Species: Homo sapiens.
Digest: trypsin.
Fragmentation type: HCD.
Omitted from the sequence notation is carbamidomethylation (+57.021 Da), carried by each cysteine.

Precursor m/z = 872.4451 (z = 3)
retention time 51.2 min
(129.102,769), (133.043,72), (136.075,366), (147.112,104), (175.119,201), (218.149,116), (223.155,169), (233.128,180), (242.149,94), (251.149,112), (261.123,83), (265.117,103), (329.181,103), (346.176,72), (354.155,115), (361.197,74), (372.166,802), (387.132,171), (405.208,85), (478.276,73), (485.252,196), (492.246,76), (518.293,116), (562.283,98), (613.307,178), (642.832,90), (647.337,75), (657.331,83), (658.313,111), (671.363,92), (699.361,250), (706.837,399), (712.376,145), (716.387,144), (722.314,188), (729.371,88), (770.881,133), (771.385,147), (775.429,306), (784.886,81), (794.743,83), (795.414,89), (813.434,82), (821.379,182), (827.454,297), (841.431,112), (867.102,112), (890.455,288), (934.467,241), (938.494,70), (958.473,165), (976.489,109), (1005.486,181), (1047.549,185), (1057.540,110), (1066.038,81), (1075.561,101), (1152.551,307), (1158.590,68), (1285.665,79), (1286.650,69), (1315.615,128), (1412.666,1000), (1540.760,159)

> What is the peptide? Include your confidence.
{"YAHIQVTYVKPYFDDKELTER": "99%"}

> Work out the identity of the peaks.
136.075,imm Y
175.119,y1
223.155,int. HI-CO
233.128,int. PY-CO
242.149,int. IQ
251.149,int. HI
261.123,int. PY
265.117,int. TY
329.181,int. QVT
354.155,b3-H2O
372.166,b3
405.208,y3
478.276,int. HIQV
485.252,b4
492.246,int. QVTY
518.293,y4
613.307,b5
647.337,y5
658.313,y10(2+)
706.837,y11(2+)
712.376,b6
770.881,y12(2+)
771.385,y12(2+) iso1
775.429,y6
795.414,b7-H2O
890.455,y7
958.473,b8-H2O
976.489,b8
1005.486,y8
1057.540,b9-H2O
1066.038,y17(2+)
1075.561,b9
1152.551,y9
1315.615,y10
1412.666,y11
1540.760,y12

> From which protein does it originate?
Dedicator of cytokinesis protein 11 (DOCK11, Q5JSL3), residues 1830 to 1850.

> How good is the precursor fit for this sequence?
Theory gives m/z 872.4429; the error is then +2.6 ppm.

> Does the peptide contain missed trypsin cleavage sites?
The enzyme failed to cut after K16, giving a count of 1.